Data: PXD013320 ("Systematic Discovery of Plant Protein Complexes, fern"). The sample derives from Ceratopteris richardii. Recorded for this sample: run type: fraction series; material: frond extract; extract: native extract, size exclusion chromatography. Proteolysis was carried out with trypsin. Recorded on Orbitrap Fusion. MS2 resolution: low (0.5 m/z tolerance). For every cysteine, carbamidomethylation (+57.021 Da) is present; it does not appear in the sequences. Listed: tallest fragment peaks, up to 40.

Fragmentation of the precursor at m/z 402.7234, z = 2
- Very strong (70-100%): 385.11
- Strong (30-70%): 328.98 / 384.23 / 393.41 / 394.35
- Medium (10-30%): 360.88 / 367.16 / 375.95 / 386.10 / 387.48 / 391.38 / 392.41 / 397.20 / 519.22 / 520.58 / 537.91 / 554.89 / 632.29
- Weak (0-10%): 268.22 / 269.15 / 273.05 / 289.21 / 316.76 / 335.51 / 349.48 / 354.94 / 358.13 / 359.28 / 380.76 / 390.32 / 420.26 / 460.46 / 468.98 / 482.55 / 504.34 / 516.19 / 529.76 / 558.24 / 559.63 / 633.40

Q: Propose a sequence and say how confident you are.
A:
  ATLVMNR	95%

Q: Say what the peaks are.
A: 268.22 (b_3-18) | 289.21 (y_2) | 316.76 (y_5^2) | 367.16 (b_4-18 or y_6^2) | 385.11 (b_4) | 386.10 (b_4+i) | 393.41 (precursor-18^2) | 420.26 (y_3) | 516.19 (b_5) | 519.22 (y_4) | 632.29 (y_5)

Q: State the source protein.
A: 5-methyltetrahydropteroyltriglutamate--homocysteine S-methyltransferase (KP509_14G083200, A0A8T2TEU5), residues 414 to 420.